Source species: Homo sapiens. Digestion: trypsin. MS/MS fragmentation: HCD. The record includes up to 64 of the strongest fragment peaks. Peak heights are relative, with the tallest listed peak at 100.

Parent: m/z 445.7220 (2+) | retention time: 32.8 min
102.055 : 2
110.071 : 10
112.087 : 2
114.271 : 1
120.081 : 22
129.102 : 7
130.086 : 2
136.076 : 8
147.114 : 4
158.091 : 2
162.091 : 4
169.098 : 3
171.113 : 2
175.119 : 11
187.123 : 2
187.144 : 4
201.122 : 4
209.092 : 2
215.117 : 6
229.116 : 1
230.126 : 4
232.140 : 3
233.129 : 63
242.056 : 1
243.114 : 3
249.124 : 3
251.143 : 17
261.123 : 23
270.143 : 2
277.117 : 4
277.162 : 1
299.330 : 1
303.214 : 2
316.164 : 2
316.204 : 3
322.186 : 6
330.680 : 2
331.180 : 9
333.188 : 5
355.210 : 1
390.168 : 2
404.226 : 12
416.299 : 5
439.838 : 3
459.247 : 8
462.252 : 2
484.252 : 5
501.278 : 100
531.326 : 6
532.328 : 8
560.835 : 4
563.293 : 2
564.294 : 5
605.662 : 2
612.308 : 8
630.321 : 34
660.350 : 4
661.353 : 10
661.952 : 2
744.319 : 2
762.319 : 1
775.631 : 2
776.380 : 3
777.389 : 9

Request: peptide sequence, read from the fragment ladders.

Precursor m/z = 445.7220, charge = 2+, neutral mass = 889.429 Da.

We read the y series from the C-terminus, starting from water plus a proton (19.018):
y1 175.119: +156.101 = R
y2 232.140: +57.021 = G
y3 333.188: +101.048 = T
y4 404.226: +71.038 = A
y5 501.278: +97.052 = P
y6 630.321: +129.043 = E
y7 777.389: +147.068 = F
End of the y ladder to MH+: 113.05 = A with the terminal +42.01

With a proton (1.007) as the starting point, the b ladder from the N-terminus reads:
b2 261.123: +260.116 = tentatively L/I + M(+15.99), or P + Y, order unknown
b3 390.168: +129.045 = E

Peptide match (+42.01)-AFEPATGR; calc. mass 889.429 Da.

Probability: 0.99
Assignments:
* 175.119 = y1
* 232.140 = y2
* 333.188 = y3
* 404.226 = y4
* 501.278 = y5
* 251.143 = y5++
* 630.321 = y6
* 777.389 = y7
* 261.123 = b2
* 390.168 = b3
* 158.091 = y1-NH3
* 316.164 = y3-NH3
* 484.252 = y5-NH3
* 612.308 = y6-H2O
* 243.114 = b2-H2O
* 233.129 = a2
* 169.098 = internal-PA
* 249.124 = internal-FE-CO
* 270.143 = internal-PAT
* 277.117 = internal-FE
* 102.055 = Imm-E
* 112.087 = Imm-R-NH3
* 120.081 = Imm-F